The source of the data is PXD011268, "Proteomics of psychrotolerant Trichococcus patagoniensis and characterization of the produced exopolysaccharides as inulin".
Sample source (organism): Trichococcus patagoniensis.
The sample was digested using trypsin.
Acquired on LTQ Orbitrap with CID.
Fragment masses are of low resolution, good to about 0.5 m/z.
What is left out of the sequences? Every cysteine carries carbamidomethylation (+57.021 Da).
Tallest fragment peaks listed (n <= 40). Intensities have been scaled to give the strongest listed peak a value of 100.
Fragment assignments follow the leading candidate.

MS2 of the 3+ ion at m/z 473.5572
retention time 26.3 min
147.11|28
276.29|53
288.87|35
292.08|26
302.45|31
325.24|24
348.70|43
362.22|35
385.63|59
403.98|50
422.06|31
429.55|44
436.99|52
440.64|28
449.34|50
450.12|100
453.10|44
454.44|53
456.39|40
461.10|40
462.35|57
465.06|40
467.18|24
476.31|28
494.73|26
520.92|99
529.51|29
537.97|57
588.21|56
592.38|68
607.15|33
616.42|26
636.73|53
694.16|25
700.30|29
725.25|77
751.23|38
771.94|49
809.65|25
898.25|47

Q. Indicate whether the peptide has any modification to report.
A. Yes. Modification entry: oxidation on M11.

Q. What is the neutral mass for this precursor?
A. Computed: 1417.650 Da. Method: (m/z − 1.00728) × 3.

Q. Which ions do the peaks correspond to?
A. 450.12 y3 +QM(+15.99)R, 725.25 y6 +GFA, 588.21 y10^2+, 694.16 b6, 751.23 b7 +G, 898.25 b8 +F, 440.64 b8-H2O^2+, 476.31 b9-H2O^2+, 467.18 a4

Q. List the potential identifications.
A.
#1 IMSYAQGFAQM(+15.99)R (95%)

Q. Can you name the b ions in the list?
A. b6, b7 and b8.